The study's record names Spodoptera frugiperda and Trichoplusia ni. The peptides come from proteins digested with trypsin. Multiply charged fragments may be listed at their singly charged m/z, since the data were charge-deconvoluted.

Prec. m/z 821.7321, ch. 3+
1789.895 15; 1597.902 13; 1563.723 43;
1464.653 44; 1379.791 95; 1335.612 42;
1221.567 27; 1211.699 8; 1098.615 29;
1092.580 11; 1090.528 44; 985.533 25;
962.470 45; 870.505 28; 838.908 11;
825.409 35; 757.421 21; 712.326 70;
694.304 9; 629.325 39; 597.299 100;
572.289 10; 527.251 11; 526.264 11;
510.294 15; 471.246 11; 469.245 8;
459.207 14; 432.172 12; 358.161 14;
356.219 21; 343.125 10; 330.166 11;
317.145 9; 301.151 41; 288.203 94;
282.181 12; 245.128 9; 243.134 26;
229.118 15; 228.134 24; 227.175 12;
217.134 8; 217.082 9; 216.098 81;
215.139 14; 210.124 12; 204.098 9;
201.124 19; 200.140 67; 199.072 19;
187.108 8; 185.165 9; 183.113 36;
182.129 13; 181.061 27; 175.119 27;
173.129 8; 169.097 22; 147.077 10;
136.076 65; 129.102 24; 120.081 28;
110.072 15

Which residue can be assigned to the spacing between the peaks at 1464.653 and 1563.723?
Spacing 99.070 -> valine (V), residue mass 99.068.

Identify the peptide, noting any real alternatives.
SQTDLELLVENMGAHLN[Deamidated]AYTSR (prob. 99%)

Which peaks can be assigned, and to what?
175.119 y1, 526.264 y4, 597.299 y5, 712.326 y6, 825.409 y7, 962.470 y8, 1090.528 y10, 1221.567 y11, 1335.612 y12, 1464.653 y13, 1563.723 y14, 838.908 y15(2+), 1789.895 y16, 216.098 b2, 317.145 b3, 432.172 b4, 245.128 y2-NH3, 199.072 b2-NH3, 527.251 b5-H2O, 201.124 int DL-CO, 215.139 int LE-CO, 217.082 int TD, 227.175 int LL, 229.118 int DL, 243.134 int LE, 330.166 int TDL, 356.219 int LEL, 358.161 int DLE, 459.207 int TDLE, 471.246 int DLEL, 110.072 immonium H, 136.076 immonium Y

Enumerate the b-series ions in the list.
b2, b3 and b4.

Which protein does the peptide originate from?
Mitochondrial-processing peptidase subunit beta (LOC118271558, A0A2H1VE55, Spodoptera frugiperda), residues 94 to 115 (not unique: other genes encoding it, 1).

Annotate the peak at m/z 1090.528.
That's y10 at m/z 1090.528, in other words the last 10 residues (GAHLNAYTSR), charge 1+.

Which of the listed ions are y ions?
y1, y4, y5, y6, y7, y8, y10, y11, y12, y13, y14, y15 and y16.